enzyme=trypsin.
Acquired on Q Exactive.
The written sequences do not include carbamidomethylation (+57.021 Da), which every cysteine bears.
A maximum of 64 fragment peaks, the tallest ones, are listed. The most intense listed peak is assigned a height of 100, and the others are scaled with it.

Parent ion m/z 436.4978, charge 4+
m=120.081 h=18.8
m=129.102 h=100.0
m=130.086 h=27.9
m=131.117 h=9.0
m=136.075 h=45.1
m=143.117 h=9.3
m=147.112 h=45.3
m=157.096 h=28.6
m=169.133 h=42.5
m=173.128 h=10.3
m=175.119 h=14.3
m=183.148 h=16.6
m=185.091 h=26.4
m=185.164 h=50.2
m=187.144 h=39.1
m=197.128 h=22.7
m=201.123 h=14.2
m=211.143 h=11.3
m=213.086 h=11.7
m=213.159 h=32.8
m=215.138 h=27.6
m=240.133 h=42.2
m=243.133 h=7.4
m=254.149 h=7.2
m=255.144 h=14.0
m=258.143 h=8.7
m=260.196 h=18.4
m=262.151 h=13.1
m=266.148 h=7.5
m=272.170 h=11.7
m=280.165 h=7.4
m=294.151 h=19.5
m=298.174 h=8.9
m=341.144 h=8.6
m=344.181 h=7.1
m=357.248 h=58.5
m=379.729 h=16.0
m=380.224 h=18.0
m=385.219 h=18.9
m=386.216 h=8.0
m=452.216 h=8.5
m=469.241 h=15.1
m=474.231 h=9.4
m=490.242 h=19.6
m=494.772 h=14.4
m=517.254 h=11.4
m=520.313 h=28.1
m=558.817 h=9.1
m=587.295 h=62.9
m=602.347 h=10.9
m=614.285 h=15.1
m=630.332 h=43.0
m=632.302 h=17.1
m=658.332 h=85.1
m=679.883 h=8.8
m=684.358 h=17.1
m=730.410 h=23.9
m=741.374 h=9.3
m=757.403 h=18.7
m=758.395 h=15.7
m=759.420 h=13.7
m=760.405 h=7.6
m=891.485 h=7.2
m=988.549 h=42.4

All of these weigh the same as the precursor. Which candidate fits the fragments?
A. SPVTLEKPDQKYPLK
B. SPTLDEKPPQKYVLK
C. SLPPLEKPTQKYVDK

Choice A, SPVTLEKPDQKYPLK.

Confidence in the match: 0.99
Ion assignments: y1-H2O at 129.102; y1-NH3 at 130.086; imm. Y at 136.075; y1 at 147.112; a2 at 157.096; b2 at 185.091; y2 at 260.196; b3-H2O at 266.148; int PVT-H2O at 280.165; int PVT at 298.174; int PDQ at 341.144; int TLE at 344.181; y3 at 357.248; y6-NH3++ at 380.224; int KPDQ at 469.241; y8++ at 494.772; y4 at 520.313; y9++ at 558.817; int PDQKY at 632.302; y11++ at 679.883; y12++ at 730.410; y7 at 891.485; y8 at 988.549